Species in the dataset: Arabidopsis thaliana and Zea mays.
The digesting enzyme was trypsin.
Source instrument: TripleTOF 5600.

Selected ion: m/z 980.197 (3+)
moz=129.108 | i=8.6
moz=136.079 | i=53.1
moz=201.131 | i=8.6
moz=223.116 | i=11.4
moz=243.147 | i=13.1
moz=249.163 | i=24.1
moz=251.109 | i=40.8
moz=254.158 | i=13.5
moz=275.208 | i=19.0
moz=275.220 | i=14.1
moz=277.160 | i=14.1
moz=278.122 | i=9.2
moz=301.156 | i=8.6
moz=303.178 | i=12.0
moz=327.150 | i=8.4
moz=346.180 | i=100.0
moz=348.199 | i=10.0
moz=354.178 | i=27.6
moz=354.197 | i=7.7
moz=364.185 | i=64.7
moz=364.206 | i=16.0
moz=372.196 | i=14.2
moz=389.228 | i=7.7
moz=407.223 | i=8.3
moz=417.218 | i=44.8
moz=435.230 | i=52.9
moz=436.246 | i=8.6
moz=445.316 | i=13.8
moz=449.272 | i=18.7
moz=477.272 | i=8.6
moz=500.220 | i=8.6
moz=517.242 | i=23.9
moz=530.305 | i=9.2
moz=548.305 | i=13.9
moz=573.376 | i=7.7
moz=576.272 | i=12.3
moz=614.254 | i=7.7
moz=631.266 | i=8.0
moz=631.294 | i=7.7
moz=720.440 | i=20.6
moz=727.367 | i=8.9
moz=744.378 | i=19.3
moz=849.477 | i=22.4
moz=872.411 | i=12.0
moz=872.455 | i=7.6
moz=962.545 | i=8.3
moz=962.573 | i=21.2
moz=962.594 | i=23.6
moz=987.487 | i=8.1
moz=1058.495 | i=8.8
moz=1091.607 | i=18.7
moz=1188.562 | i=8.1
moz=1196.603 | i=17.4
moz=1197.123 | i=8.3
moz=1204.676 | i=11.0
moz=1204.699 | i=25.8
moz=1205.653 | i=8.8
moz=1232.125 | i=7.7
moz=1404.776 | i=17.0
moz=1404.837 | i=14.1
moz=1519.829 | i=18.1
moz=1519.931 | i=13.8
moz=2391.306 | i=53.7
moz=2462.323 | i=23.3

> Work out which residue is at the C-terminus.
Lysine, symbol K.

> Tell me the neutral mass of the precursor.
2937.569 Da [(m/z − 1.00728) × 3].

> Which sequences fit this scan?
1) ISYIAPAGQYNLQDTVLELEFQGIKK, probability 99%

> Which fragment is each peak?
b(2) (201.131), internal YI-CO (249.163), y(2) (275.208), internal YI (277.160), b(3)-H2O (346.180), internal YIA (348.199), internal PAGQ (354.178), b(3) (364.185), internal SYIA (435.230), y(4) (445.316), a(4) (449.272), b(4) (477.272), internal PAGQY (517.242), b(5)-H2O (530.305), b(5) (548.305), y(5) (573.376), internal PAGQYN (631.294), y(6) (720.440), y(7) (849.477), y(15)-NH3(2+) (872.455), y(8) (962.573), y(9) (1091.607), y(10) (1204.699), y(25)-NH3(2+) (1404.776), y(12) (1404.837), y(13) (1519.829), y(21) (2391.306), y(22) (2462.323)

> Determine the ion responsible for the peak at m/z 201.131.
m/z 201.131 is identified as b(2), representing the first 2 residues (IS), charge 1+.